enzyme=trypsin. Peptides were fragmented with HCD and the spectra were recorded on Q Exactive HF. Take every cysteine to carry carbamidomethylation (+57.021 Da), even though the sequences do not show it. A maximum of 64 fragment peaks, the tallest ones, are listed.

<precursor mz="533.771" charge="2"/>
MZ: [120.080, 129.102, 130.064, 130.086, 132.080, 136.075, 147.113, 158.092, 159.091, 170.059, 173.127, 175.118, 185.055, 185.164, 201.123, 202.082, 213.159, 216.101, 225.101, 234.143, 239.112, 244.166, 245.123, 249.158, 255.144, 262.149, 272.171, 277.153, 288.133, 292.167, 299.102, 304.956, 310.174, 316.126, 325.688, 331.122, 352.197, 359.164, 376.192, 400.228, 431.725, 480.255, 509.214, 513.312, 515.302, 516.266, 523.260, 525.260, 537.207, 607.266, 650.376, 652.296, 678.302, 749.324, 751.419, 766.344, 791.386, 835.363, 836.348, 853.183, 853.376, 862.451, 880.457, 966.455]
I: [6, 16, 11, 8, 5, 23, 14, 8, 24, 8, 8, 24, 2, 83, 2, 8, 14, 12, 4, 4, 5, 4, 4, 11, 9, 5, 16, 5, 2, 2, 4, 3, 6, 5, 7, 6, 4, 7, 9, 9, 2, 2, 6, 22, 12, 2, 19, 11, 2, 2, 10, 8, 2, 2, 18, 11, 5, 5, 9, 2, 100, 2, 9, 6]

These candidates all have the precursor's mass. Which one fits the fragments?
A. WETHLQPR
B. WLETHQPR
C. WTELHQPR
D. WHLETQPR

A, WETHLQPR.

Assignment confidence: very strong, 99%
Explained peaks:
158.09  y1-NH3+
159.09  imm(W)
175.12  y1+
255.14  y2-NH3+
272.17  y2+
288.13  a2+
316.13  b2+
325.69  y5++
352.20  int THL
400.23  y3+
431.73  y7-H2O++
480.26  int THLQ
513.31  y4+
525.26  p-NH3++
650.38  y5+
751.42  y6+
862.45  y7-H2O+
880.46  y7+